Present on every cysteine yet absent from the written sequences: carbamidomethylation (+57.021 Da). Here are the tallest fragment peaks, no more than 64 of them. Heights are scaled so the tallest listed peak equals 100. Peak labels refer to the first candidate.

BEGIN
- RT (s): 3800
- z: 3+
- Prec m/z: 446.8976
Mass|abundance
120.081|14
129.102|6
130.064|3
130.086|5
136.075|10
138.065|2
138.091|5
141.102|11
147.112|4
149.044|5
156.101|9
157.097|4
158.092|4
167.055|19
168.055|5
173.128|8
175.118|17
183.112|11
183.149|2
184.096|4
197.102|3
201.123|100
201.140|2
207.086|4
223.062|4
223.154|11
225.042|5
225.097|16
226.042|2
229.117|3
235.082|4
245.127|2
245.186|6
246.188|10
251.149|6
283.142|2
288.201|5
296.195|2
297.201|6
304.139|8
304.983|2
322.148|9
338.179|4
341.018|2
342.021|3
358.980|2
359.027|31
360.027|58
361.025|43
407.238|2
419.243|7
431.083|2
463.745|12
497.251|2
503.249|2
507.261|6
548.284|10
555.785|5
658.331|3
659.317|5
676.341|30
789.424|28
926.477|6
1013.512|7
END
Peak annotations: 175.118 -> y1 +R, 288.201 -> y2 +L, 419.243 -> y3 +M, 548.284 -> y4 +E, 676.341 -> y5 +Q, 789.424 -> y6 +I, 926.477 -> y7 +H, 463.745 -> y7++, 1013.512 -> y8 +S, 507.261 -> y8++, 555.785 -> y9++ +P, 229.117 -> b2 +DL, 158.092 -> y1-NH3, 658.331 -> y5-H2O, 659.317 -> y5-NH3, 201.123 -> a2, 304.139 -> int. PSH-H2O, 322.148 -> int. PSH, 338.179 -> int. SHI
Best candidate: DLPSHIQEMLR (almost certain, 99%)
Modified residues: none | Calculated monoisotopic mass: 1337.6762 Da | Precursor error: -3.9 ppm | Explained intensity: 43% | From protein: Probable helicase senataxin (Setx, A2AKX3) | Protein positions: 2048-2058 | Taxon: Mus musculus | Observed mass: 1337.671 Da | Residues whose order the peaks leave open: D1-L2

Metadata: Species sampled: Mus musculus. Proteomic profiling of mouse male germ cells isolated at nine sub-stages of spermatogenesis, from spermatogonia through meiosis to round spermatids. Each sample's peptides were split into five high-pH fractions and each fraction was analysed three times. Sample details: material: male germ cells; fraction: fraction 3. Proteins were subjected to digestion with trypsin. Acquisition details: instrument Q Exactive HF, fragmentation HCD.